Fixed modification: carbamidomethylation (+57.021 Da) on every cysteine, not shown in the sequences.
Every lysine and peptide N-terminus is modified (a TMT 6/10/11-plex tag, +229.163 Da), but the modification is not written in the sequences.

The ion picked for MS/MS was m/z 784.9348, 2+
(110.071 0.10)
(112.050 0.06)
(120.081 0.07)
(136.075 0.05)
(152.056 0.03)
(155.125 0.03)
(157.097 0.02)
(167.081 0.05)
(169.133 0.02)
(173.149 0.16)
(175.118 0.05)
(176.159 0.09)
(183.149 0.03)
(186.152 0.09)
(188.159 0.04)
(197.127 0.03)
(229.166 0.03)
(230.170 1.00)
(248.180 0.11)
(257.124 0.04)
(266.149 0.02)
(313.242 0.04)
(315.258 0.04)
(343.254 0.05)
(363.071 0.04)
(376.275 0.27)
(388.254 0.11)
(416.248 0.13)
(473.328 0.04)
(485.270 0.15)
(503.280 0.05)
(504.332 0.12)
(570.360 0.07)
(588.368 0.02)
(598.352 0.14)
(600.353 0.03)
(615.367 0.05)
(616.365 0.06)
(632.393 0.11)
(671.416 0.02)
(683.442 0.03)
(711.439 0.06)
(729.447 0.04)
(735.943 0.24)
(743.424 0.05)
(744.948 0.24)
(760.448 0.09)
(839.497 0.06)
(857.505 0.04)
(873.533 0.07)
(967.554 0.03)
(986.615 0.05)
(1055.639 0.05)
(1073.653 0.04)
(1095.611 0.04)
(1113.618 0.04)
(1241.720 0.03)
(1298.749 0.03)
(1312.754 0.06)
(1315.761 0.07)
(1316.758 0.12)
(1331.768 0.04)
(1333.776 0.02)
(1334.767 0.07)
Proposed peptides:
1. WS(+79.97)LLQQQK | 99%
Molecular formula: C63[13C]8H116N15[15N]2O20P
Mass error: +1.4 ppm
Share of listed intensity explained: 53%
Bond coverage: 7 of 7
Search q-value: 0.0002
Source protein: Keratin, type II cytoskeletal 8 (KRT8, P05787)
Neutral mass: 1567.855 Da
Order not shown by the fragments: none
Fragment annotation:
230.170,cleaved tag
376.275,y1
735.943,precursor-H3PO4 2+
485.270,b2-H3PO4
598.352,b3-H3PO4
416.248,b1
504.332,y2
388.254,a1
632.393,y3
760.448,y4
873.533,y5
711.439,b4-H3PO4
839.497,b5-H3PO4
1055.639,y7-H3PO4
986.615,y6
615.367,y3-NH3
743.424,y4-NH3
1095.611,b7-H3PO4
967.554,b6-H3PO4

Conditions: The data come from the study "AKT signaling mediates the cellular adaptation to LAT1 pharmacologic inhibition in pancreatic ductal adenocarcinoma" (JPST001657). The material is from Homo sapiens. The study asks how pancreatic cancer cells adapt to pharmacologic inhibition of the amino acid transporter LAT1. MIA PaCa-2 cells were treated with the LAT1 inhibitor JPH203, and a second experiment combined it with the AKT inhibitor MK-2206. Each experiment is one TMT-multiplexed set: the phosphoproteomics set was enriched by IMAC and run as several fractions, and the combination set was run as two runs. Proteins were digested with trypsin. Instrument: Q Exactive.